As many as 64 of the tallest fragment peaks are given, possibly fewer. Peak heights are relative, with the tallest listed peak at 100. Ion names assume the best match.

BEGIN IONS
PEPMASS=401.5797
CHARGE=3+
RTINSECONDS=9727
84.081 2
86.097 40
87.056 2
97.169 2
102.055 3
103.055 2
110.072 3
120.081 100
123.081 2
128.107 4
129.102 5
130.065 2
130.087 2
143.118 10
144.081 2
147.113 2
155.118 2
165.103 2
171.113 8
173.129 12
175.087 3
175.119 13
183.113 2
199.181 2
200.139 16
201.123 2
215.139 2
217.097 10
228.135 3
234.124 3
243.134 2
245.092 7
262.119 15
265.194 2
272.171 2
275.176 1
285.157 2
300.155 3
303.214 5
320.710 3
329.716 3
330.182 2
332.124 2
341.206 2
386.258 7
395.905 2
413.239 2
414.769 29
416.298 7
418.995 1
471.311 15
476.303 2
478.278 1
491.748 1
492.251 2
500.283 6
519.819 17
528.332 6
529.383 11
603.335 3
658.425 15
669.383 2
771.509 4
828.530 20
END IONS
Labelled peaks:
175.12  y1+ +R
303.21  y2+ +K
416.30  y3+ +L
529.38  y4+ +L
265.19  y4++
658.43  y5+ +E
329.72  y5++
771.51  y6+ +L
386.26  y6++
828.53  y7+ +G
414.77  y7++
471.31  y8++ +I
528.33  y9++ +N
262.12  b2+ +FN
200.14  y3-NH3++
320.71  y5-H2O++
519.82  y9-NH3++
245.09  b2-NH3+
234.12  a2+
395.91  precursor-NH3+++
143.12  internal-IG-CO
171.11  internal-IG
215.14  internal-LE-CO
228.14  internal-NI
243.13  internal-LE
285.16  internal-NIG
300.16  internal-GLE
413.24  internal-IGLE
84.08  imm(K-NH3)
86.10  imm(L/I)
87.06  imm(N)
102.06  imm(E)
120.08  imm(F)
Peptide candidates:
1) FNIGLELLKR: 99%
Modified residues: none
Elemental formula: C56H95N15O14
Calculated monoisotopic mass: 1201.7183 Da
Cleavages seen: 9 of 9
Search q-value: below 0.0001
Protein's organism: Drosophila melanogaster
Order taken from the database: none

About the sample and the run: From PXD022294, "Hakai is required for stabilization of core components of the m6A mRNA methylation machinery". The sample analysed here came from Drosophila melanogaster. Sample details: strain: S2R+; material: cells; genotype: control knockdown (lacZ dsRNA). Proteolytic enzyme: trypsin. Instrument = Q Exactive Plus; fragmentation = HCD.